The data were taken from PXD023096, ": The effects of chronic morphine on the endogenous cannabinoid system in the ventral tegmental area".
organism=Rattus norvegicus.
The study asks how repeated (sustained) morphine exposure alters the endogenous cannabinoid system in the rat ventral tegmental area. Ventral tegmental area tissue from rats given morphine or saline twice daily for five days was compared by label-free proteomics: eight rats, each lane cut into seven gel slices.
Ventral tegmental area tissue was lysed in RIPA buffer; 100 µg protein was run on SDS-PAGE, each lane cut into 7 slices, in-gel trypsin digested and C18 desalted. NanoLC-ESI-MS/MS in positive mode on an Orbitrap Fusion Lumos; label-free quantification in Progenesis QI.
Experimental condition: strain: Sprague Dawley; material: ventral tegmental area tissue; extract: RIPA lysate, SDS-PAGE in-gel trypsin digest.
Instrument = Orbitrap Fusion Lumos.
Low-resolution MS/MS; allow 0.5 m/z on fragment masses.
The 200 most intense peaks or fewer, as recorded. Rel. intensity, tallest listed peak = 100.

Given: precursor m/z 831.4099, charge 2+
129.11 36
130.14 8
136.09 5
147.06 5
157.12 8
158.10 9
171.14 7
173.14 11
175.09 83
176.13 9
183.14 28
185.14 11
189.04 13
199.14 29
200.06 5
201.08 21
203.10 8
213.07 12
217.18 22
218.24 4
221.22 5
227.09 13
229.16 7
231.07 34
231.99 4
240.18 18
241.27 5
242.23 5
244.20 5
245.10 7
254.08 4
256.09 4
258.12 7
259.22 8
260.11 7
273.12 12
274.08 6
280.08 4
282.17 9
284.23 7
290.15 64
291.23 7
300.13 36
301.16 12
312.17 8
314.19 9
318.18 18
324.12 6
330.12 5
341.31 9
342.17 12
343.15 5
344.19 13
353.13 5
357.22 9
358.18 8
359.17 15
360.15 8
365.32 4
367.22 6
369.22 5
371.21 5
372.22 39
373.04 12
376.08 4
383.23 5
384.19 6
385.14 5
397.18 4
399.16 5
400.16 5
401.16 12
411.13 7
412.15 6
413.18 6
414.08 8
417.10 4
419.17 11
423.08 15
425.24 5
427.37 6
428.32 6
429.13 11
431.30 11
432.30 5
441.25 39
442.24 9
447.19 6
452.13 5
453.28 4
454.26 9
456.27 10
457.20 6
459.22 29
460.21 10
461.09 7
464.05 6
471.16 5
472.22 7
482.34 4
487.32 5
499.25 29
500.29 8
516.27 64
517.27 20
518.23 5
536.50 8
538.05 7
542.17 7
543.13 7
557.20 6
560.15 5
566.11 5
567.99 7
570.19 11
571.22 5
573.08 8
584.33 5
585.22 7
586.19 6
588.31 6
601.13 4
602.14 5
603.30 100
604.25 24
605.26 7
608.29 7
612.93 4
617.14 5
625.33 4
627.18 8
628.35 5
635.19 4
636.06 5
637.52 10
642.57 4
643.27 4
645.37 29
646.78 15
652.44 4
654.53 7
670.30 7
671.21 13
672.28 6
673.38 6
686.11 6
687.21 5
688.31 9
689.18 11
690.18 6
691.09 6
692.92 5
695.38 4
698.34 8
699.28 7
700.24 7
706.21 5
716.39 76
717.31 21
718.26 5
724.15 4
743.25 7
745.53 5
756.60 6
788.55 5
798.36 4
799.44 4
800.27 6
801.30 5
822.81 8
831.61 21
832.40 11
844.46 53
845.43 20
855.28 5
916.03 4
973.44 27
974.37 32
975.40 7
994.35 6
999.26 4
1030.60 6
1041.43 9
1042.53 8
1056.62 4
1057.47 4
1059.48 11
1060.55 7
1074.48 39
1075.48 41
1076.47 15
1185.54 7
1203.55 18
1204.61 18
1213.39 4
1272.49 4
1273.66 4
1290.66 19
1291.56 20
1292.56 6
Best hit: [Ammonia-loss]-QFLSETEKLSPEDR
Reliability: almost certain, 99%
Alternatives: -
Elemental formula: C72H112N18O27
Monoisotopic mass: 1660.7944 Da
Precursor mass error: +6.5 ppm
Explained intensity: 43%
From protein: Ubiquitin carboxyl-terminal hydrolase isozyme L1 (Uchl1, Q00981)
Protein positions: 116-129
Organism: Rattus norvegicus
Precursor neutral mass: 1660.805 Da
Matched peaks: 175.09: y1 +R, 290.15: y2 +D, 419.17: y3 +E, 516.27: y4 +P, 603.30: y5 +S, 716.39: y6 +L, 844.46: y7 +K, 973.44: y8 +E, 1074.48: y9 +T, 1203.55: y10 +E, 1290.66: y11 +S, 372.22: b3 +[Ammonia-loss]-QFL, 459.22: b4 +S, 588.31: b5 +E, 689.18: b6 +T, 1059.48: b9 +EKL, 157.12: y1-H2O, 158.10: y1-NH3, 273.12: y2-NH3, 401.16: y3-H2O, 499.25: y4-NH3, 698.34: y6-H2O, 1057.47: y9-NH3, 1185.54: y10-H2O, 441.25: b4-H2O, 570.19: b5-H2O, 671.21: b6-H2O, 231.07: a2, 344.19: a3, 431.30: a4, 373.04: b3 13C, 460.21: b4 13C, 500.29: y4-NH3 13C, 517.27: y4 13C, 604.25: y5 13C, 690.18: b6 13C, 717.31: y6 13C, 845.43: y7 13C, 1060.55: b9 13C